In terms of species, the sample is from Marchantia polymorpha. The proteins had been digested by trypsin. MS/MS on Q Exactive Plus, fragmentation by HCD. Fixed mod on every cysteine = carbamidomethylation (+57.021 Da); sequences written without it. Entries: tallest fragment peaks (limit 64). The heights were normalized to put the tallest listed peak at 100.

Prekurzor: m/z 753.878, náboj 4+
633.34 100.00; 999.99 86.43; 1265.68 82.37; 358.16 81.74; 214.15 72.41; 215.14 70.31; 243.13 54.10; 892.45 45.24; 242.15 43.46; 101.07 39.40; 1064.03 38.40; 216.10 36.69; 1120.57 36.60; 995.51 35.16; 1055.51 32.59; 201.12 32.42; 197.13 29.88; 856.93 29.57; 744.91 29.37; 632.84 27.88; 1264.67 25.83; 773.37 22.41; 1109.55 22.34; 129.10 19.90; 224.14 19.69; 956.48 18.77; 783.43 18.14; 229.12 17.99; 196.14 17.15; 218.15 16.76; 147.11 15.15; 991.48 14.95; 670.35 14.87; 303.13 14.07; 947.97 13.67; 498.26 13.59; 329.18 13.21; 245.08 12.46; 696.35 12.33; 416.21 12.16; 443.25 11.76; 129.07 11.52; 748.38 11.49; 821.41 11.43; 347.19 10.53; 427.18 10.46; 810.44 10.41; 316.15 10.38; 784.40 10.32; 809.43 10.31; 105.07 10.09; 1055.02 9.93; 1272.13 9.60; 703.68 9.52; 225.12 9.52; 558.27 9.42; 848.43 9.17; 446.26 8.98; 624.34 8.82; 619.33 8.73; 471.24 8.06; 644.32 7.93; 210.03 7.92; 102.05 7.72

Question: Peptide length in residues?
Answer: Residues: 27.

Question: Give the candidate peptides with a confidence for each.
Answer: IEDLSSQLQSQAAEQFKNPDLSHVEAK, probability 99%

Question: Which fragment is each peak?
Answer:
* 101.07 = imm. Q
* 102.05 = imm. E
* 129.10 = y1-18
* 147.11 = y1
* 201.12 = y2-17
* 214.15 = int. QL-28
* 215.14 = a2
* 216.10 = int. SQ
* 218.15 = y2
* 225.12 = b2-18
* 229.12 = int. DL
* 242.15 = int. QL
* 243.13 = b2
* 245.08 = int. ED
* 303.13 = int. SSQ
* 316.15 = int. DLS
* 329.18 = y3-18
* 347.19 = y3
* 358.16 = b3
* 416.21 = int. LSSQ
* 443.25 = a4
* 446.26 = y4
* 471.24 = b4
* 498.26 = y9^2
* 558.27 = b5
* 619.33 = y11^2
* 670.35 = y6
* 748.38 = y13-17^2
* 773.37 = b7
* 783.43 = y7
* 821.41 = y14^2
* 848.43 = y15-17^2
* 856.93 = y15^2
* 892.45 = y16^2
* 947.97 = y17-17^2
* 956.48 = y17^2
* 991.48 = y18-17^2
* 995.51 = y9
* 999.99 = y18^2
* 1055.02 = y19-18^2
* 1055.51 = y19-17^2
* 1064.03 = y19^2
* 1109.55 = y10
* 1120.57 = y20^2

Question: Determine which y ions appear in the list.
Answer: y1, y2, y3, y4, y6, y7, y9, y10, y11, y14, y15, y16, y17, y18, y19 and y20.

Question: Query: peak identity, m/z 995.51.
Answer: Assignment for m/z 995.51: y9, i.e. the last 9 residues (PDLSHVEAK), charge 1+.

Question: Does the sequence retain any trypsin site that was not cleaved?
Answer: The number of missed sites is 1: after K17.